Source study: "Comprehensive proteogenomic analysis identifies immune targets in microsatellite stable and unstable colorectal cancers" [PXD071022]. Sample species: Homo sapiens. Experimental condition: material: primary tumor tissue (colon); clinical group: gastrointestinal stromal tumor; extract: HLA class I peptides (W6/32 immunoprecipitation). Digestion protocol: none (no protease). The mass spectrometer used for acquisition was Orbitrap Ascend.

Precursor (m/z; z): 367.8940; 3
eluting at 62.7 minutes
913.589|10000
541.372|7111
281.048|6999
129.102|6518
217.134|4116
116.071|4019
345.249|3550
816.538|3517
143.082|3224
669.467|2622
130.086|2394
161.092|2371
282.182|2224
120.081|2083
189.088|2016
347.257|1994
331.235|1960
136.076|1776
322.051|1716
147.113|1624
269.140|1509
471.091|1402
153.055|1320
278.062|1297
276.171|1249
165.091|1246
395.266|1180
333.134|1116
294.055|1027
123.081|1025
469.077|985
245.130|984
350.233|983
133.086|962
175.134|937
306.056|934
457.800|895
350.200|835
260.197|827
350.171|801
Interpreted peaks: y8 (913.589), y5 (541.372), y1-H2O (129.102), y7 (816.538), y6 (669.467), y1-NH3 (130.086), a2 (161.092), int(PLA) (282.182), immonium F (120.081), b2 (189.088), y3 (331.235), y1 (147.113), int(PLAL) (395.266), y2 (260.197)
Rank 1: STPFKPLALK
How sure: very high
Mods: none; Molecular formula: C53H88N12O13; Precursor error: +0.7 ppm; Backbone bonds with an ion: 7 of 9; Protein's organism: Homo sapiens